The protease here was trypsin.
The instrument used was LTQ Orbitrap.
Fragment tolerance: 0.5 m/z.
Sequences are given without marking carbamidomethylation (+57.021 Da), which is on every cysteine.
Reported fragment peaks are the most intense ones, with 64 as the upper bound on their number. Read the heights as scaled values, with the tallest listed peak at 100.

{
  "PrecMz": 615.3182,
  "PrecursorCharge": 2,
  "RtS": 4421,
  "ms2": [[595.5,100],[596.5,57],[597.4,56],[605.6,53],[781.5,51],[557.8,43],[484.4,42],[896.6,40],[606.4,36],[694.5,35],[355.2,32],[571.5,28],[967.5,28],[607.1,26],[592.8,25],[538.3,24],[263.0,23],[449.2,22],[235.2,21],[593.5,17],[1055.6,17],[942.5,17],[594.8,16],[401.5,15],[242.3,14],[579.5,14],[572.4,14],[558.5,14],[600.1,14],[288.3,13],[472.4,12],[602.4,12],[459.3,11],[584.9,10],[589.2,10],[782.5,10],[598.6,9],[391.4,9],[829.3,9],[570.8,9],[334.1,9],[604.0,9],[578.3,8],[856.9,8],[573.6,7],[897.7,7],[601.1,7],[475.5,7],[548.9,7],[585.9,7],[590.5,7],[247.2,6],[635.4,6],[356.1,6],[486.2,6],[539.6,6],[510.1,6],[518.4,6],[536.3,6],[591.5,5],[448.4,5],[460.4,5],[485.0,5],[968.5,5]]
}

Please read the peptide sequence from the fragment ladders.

Since the precursor at m/z 615.3182 has charge 2+, its neutral mass is 1228.622 Da.

Stepping through the y ions from the C-terminus, beginning from water plus a proton (19.018):
y2 288.3: +269.3 = a gap that may be L/I + R (this step gives no order)
y3 401.5: +113.2 = L/I
y4 538.3: +136.8 = H
y5 595.5: +57.2 = G
y6 694.5: +99.0 = V
y7 781.5: +87.0 = S
y8 896.6: +115.1 = D
y9 967.5: +70.9 = A
How far from the last y ion to MH+? 262.1 = a gap that may be D + F, or D + M(+15.99), or M + M, or V + Y (this step gives no order)

b-ion series, N-terminus onward, starting at 1.007 (a proton):
b2 263.0: +262.0 = a gap that may be D + F, or D + M(+15.99), or M + M, or V + Y (this step gives no order)
b3 334.1: +71.1 = A
b4 449.2: +115.1 = D
b5 536.3: +87.1 = S
b6 635.4: +99.1 = V
b8 829.3: +193.9 = a gap that may be G + H, or P + P (this step gives no order)
b9 942.5: +113.2 = L/I
b10 1055.6: +113.1 = L/I
Last b ion to whole peptide (MH+, less water): 156.0 = R

What the steps support is <gap 262.0>ADSVGHLLR; they leave the rest open. Each L may be isoleucine.

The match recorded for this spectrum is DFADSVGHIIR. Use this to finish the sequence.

DF weighs 262.095, for the gap of 262.0.
Calculated mass 1228.620 Da; observed 1228.622 Da.

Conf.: 0.99
Fragment assignments: [(235.2, "a2"), (263.0, "b2"), (288.3, "y2"), (334.1, "b3"), (391.4, "y7²⁺"), (401.5, "y3"), (449.2, "b4"), (484.4, "y9²⁺"), (518.4, "b5-H2O"), (536.3, "b5"), (538.3, "y4"), (557.8, "y10²⁺"), (578.3, "y5-NH3"), (595.5, "y5"), (606.4, "prec-H2O²⁺"), (635.4, "b6"), (694.5, "y6"), (781.5, "y7"), (782.5, "y7+i"), (829.3, "b8"), (896.6, "y8"), (897.7, "y8+i"), (942.5, "b9"), (967.5, "y9"), (968.5, "y9+i"), (1055.6, "b10")]